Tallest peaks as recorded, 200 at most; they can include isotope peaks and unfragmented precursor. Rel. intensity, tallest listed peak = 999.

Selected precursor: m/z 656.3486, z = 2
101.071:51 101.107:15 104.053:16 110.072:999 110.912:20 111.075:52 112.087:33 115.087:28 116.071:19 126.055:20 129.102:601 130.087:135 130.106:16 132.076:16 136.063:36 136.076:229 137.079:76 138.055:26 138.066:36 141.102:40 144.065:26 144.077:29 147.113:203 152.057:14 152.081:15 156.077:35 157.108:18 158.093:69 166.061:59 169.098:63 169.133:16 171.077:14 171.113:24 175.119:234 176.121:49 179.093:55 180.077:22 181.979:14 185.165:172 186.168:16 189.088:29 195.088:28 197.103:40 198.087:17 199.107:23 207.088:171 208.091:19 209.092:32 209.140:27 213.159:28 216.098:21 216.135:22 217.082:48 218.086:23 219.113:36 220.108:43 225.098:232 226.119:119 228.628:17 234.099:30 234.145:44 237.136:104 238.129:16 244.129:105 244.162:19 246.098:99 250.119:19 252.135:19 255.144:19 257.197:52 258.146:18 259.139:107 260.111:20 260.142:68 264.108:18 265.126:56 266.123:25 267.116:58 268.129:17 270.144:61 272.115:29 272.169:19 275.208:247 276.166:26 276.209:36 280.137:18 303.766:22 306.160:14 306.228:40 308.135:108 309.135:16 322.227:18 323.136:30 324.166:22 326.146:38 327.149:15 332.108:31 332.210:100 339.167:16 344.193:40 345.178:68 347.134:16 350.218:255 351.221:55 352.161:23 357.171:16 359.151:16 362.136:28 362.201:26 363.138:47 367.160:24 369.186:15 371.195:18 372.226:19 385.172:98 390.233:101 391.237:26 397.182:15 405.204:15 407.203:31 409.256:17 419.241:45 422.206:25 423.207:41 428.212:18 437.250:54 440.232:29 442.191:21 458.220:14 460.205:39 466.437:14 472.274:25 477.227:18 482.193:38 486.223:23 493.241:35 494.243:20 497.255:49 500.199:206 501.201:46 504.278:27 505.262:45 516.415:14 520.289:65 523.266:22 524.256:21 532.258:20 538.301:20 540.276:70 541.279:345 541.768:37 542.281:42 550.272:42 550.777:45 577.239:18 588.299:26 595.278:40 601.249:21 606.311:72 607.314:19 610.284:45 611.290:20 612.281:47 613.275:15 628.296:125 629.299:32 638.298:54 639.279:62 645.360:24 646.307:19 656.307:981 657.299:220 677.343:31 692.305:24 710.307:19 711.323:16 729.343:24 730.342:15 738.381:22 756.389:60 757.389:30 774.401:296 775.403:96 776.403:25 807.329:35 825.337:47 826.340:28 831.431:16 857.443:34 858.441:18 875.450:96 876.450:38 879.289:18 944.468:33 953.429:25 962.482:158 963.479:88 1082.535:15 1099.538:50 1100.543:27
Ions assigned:
mz,ion
147.11,y1 +K
275.21,y2 +K
390.23,y3 +D
505.26,y4 +D
606.31,y5 +T
677.34,y6 +A
774.40,y7 +P
875.45,y8 +T
962.48,y9 +S
1099.54,y10 +H
550.27,y10(2+)
213.16,b2 +IV
350.22,b3 +H
437.25,b4 +S
538.30,b5 +T
129.10,y1-18
130.09,y1-17
257.20,y2-18
372.23,y3-18
588.30,y5-18
756.39,y7-18
857.44,y8-18
944.47,y9-18
332.21,b3-18
419.24,b4-18
520.29,b5-18
185.17,a2
322.23,a3
409.26,a4
252.14,internal TPA-18
270.14,internal TPA
308.14,internal HST-18
324.17,internal VHS
326.15,internal HST
332.11,internal TDD
371.20,internal TPAT
385.17,internal PATD
460.21,internal TDDK
500.20,internal PATDD
628.30,internal PATDDK
101.11,imm K
110.07,imm H
111.08,imm H M+1
130.11,y1-18 M+1
186.17,a2 M+1
276.21,y2 M+1
309.14,internal HST-18 M+1
327.15,internal HST M+1
351.22,b3 M+1
391.24,y3 M+1
501.20,internal PATDD M+1
550.78,y10(2+) M+1
607.31,y5 M+1
629.30,internal PATDDK M+1
757.39,y7-18 M+1
775.40,y7 M+1
776.40,y7 M+2
858.44,y8-18 M+1
876.45,y8 M+1
963.48,y9 M+1
1100.54,y10 M+1
Hits:
- IVHSTPATDDKK (prob. 0.99)
Chemical formula: C56H94N16O20; Monoisotopic mass: 1310.6830 Da; Intensity explained: 46%; Backbone bonds with an ion: 10 of 11; Protein's organism: Drosophila melanogaster; Measured neutral mass: 1310.683 Da

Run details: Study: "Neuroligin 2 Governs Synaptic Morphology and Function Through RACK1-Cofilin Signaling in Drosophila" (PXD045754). The material is from Drosophila melanogaster. Sample conditions: extract: affinity pull-down. Enzyme used for proteolysis: trypsin. Spectra were recorded on Q Exactive using HCD fragmentation.